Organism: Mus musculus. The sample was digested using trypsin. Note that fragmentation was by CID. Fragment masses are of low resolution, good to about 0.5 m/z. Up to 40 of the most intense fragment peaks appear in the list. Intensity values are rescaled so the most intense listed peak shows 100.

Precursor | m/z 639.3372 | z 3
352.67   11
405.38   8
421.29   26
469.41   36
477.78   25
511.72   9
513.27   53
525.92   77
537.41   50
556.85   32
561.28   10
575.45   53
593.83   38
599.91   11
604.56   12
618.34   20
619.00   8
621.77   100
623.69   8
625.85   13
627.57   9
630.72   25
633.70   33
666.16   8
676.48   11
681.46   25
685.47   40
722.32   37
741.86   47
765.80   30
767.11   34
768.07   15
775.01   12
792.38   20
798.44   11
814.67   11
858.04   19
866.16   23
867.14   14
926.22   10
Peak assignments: 405.38 b5++; 469.41 b6++; 525.92 b7++; 537.41 y4; 575.45 b8++; 618.34 y10++; 625.85 b9++; 666.16 y5; 681.46 b4 or b10-H2O++; 767.11 y6; 768.07 y6 isotope; 792.38 b5-NH3
Candidate peptides:
1) (+229.16)-GHWAQQLVTEFQSR, probability 0.99
Calculated mass: 1914.9903 Da; Error: -0.3 ppm; Protein match: MKIAA4127 protein (Bltp3a, Q570Z6); Protein's organism: Mus musculus; Observed mass: 1914.990 Da; Residues the ladder does not order: G1-A4, F11-R14